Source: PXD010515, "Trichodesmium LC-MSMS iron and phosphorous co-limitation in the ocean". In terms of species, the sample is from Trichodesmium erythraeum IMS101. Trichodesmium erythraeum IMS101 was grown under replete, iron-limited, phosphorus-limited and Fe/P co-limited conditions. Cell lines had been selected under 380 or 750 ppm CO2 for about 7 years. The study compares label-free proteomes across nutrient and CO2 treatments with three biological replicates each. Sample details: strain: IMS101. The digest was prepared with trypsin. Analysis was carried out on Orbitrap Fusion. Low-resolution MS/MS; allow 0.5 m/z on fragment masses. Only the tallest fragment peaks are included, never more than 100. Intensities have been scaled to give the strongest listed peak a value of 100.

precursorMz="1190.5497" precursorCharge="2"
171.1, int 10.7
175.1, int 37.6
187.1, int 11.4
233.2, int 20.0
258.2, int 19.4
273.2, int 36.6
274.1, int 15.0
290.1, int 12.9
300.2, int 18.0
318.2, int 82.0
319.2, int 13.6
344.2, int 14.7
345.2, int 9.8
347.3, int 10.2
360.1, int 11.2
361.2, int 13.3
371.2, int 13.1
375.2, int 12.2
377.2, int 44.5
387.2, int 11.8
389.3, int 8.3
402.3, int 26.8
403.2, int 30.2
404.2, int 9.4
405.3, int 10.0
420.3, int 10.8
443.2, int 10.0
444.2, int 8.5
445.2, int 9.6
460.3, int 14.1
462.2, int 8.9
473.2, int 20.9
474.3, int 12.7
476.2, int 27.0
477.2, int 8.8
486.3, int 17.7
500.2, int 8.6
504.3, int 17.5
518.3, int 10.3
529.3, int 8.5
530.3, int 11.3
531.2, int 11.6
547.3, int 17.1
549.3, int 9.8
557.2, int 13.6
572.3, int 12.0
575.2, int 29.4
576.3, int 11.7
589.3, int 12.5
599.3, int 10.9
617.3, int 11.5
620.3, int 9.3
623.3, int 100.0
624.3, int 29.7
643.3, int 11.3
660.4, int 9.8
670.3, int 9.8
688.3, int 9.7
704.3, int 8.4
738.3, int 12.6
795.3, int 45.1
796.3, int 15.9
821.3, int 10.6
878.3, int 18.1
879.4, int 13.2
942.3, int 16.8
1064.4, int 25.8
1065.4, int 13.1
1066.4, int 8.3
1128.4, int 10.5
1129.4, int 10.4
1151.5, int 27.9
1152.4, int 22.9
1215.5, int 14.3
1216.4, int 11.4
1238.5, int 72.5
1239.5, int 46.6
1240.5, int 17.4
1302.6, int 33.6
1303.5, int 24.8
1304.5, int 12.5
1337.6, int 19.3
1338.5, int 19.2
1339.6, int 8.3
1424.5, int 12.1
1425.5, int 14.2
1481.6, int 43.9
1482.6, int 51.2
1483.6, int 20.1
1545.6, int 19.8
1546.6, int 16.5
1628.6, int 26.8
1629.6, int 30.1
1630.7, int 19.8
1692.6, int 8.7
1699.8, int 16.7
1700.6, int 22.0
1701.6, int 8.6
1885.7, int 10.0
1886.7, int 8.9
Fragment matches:
175.1	y1
377.2	y3
476.2	y4
623.3	y5
738.3	y6
795.3	y7
942.3	y8
1128.4	y9
1215.5	y10
1302.6	y11
1545.6	y14
1692.6	y15
171.1	b2
318.2	b3
617.3	b6
688.3	b7
360.1	y3-NH3
300.2	b3-H2O
599.3	b6-H2O
670.3	b7-H2O
403.2	a4
460.3	a5
589.3	a6
660.4	a7
290.1	y2 or a3
477.2	y4 iso1
624.3	y5 iso1
796.3	y7 iso1
1216.4	y10 iso1
1303.5	y11 iso1
1546.6	y14 iso1
Best hit: LGFIGEAFGSVSSWM[Oxidation]GDFVSDR (0.99)
Calculated monoisotopic mass: 2379.0841 Da
Mass error: +0.3 ppm
Cleavages seen: 15 of 21
Organism: Trichodesmium erythraeum
Residues whose order the peaks leave open: L1-G2, I4-E6, G9-V11, S20-D21